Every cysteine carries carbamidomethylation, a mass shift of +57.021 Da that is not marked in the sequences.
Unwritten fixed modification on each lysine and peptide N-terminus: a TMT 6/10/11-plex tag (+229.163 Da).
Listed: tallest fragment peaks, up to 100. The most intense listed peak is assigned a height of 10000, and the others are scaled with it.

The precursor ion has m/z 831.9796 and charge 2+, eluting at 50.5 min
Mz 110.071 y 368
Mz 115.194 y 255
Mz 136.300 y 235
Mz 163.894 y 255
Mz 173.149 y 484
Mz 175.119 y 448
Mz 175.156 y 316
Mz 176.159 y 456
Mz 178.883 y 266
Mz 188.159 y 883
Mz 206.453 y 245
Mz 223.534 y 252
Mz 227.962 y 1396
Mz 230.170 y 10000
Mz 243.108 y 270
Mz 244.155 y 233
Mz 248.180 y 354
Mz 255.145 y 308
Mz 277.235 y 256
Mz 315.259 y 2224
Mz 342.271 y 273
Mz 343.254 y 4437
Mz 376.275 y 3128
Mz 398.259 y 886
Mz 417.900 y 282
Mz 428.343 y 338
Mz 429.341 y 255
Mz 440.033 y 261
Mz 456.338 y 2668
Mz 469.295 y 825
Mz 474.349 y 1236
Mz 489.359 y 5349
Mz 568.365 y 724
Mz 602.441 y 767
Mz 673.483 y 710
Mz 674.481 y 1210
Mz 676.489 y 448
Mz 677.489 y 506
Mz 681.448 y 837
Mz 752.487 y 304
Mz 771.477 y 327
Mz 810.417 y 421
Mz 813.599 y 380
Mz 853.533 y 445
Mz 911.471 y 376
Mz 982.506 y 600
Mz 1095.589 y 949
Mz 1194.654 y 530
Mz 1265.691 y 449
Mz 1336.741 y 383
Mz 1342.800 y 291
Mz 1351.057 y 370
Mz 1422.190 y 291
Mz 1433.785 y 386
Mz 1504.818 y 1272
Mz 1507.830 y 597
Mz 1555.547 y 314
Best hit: PAAVLATPAQQNPR (almost certain)
Mods: only the fixed ones | Elemental formula: C70[13C]4H124N21[15N]O21 | Mass error: +1.8 ppm | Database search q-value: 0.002 | Order taken from the database: P8-P13
Fragment matches: y1 = 175.119; intact tag = 230.170; y2-NH3 = 255.145; b2 = 398.259; b3 = 469.295; b4 = 568.365; b5 = 681.448; b6 = 752.487; y7 = 810.417; b7 = 853.533; y8 = 911.471; y9 = 982.506; y10 = 1095.589; y11 = 1194.654; y12 = 1265.691; y13 = 1336.741

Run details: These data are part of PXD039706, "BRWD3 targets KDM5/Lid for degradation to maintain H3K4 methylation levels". Sampled organism(s): Drosophila melanogaster. Conditions of this sample: material: embryos; time: 18-24 h after egg laying; extract: anti-HA immunoprecipitation; mixed conditions: BRWD3-HA IP and Oregon-R control IP, 3 replicates each. Digestion: trypsin. Instrument: Orbitrap Fusion, HCD.